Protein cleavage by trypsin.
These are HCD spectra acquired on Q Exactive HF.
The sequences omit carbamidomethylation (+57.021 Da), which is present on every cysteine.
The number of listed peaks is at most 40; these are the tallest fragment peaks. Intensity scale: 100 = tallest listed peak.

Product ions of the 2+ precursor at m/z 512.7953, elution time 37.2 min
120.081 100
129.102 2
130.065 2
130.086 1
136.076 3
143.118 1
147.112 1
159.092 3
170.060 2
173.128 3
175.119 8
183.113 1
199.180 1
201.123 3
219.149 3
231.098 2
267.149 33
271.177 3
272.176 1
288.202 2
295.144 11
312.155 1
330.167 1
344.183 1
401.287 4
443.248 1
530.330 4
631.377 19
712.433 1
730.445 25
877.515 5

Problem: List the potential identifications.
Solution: FFVTEIIR (confidence 99%)

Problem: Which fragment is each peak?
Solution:
- imm(F), 120.081
- int(VT-CO), 173.128
- y1, 175.119
- int(VT-H2O), 183.113
- int(VT), 201.123
- int(TE), 231.098
- a2, 267.149
- y2-NH3, 271.177
- y2, 288.202
- b2, 295.144
- int(VTE-H2O), 312.155
- int(VTE), 330.167
- int(TEI), 344.183
- y3, 401.287
- int(VTEI), 443.248
- y4, 530.330
- y5, 631.377
- y6-H2O, 712.433
- y6, 730.445
- y7, 877.515

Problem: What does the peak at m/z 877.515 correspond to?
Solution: m/z 877.515 = y7; the last 7 residues (FVTEIIR), charge 1+.

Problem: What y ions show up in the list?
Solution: y1, y2, y3, y4, y5, y6 and y7.